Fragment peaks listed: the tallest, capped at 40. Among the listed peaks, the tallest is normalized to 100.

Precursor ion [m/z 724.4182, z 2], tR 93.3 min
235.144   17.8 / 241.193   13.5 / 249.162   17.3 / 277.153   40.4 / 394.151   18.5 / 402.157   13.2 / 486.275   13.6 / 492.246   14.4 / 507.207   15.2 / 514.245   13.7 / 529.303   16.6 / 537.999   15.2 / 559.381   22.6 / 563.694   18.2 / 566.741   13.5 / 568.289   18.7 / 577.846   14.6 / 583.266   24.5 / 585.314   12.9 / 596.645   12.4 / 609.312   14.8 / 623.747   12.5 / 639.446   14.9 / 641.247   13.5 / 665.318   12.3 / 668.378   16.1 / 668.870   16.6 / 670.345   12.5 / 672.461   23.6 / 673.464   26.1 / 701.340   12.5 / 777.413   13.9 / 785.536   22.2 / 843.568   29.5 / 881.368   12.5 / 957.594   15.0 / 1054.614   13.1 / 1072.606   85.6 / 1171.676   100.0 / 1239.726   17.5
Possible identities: {"IYVDDGLISLLVK": "99%"}
Mods: none
Monoisotopic mass: 1446.8334 Da
Error: -8.0 ppm
Bond coverage: 6 of 12
Stretches of unproven order: I1-Y2, D5-G6, S9-K13
Labelled peaks: a(2) = 249.16 | b(2) = 277.15 | y(5) = 559.38 | y(11)-NH3++ = 577.85 | y(6) = 672.46 | y(7) = 785.54 | y(9) = 957.59 | y(10)-H2O = 1054.61 | y(10) = 1072.61 | y(11) = 1171.68

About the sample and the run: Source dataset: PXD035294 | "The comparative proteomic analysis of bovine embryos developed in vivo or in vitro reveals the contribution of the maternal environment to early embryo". Sample source (organism): Bos taurus. The study compares the proteome of bovine embryos developed in vivo (recovered from superovulated, inseminated donors) with embryos produced in vitro, to assess the maternal contribution to early development. Pools of 4 grade-1 embryos at five stages (4-6 cell, 8-12 cell, morula, compact morula, blastocyst) were analysed by label-free quantitative nanoLC-MS/MS, with 3-4 pools per origin and stage. The proteins had been digested by trypsin. Tandem mass spectra were obtained on timsTOF.